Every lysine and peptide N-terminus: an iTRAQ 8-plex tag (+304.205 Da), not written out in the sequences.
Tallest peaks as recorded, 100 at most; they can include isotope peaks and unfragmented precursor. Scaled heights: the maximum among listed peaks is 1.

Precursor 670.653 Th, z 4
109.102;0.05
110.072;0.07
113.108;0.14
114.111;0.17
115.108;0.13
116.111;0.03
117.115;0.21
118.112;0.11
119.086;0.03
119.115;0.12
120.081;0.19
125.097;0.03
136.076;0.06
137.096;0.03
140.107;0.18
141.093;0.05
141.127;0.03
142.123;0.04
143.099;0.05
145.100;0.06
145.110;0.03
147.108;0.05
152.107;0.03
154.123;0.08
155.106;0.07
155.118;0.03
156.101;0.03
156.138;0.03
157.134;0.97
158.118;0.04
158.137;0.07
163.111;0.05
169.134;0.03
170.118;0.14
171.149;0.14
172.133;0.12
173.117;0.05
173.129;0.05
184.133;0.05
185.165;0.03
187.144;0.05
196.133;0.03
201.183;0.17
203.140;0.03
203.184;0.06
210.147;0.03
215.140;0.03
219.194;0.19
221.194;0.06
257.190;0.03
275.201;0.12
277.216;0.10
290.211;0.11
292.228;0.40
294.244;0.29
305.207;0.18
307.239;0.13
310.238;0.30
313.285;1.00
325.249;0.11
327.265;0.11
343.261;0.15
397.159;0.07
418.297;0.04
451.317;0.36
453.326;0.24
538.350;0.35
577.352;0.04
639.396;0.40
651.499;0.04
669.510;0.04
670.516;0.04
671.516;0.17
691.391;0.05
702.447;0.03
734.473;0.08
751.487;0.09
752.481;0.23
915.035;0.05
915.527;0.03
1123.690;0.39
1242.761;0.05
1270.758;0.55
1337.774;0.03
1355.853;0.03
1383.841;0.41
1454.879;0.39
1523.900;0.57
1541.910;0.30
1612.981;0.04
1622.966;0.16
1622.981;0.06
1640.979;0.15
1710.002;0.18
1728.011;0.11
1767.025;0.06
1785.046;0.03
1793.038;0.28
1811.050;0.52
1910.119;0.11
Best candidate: ASLDKFLASVSTVLTSK (0.99)
Calculated mass: 2678.5986 Da | Bond coverage: 13 of 16 | Taxon: Homo sapiens | Neutral mass: 2678.583 Da | Specificity: one end was not made by the enzyme
Assigned peaks:
113.108,reporter
114.111,reporter
115.108,reporter
116.111,reporter
117.115,reporter
118.112,reporter
119.115,reporter
187.144,int. LT-CO
215.140,int. LT
451.317,y(1)+
538.350,y(2)+
639.396,y(3)+
691.391,b(4)+
734.473,y(4)-H2O+
752.481,y(4)+
915.035,b(12)++
1123.690,b(5)+
1242.761,a(6)+
1270.758,b(6)+
1355.853,a(7)+
1383.841,b(7)+
1454.879,b(8)+
1523.900,b(9)-H2O+
1541.910,b(9)+
1612.981,a(10)+
1622.966,b(10)-H2O+
1640.979,b(10)+
1710.002,b(11)-H2O+
1728.011,b(11)+
1811.050,b(12)-H2O+
1910.119,b(13)-H2O+

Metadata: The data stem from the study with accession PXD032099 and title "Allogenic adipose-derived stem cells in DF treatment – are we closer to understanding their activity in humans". The specimen is from Homo sapiens. Sample details: material: wound scraping; clinical group: neuropathic diabetic foot ulcer. Protein cleavage by trypsin. Spectra from Q Exactive. The peak lists were processed by MaxQuant, which moves fragments of known charge to their 1+ m/z.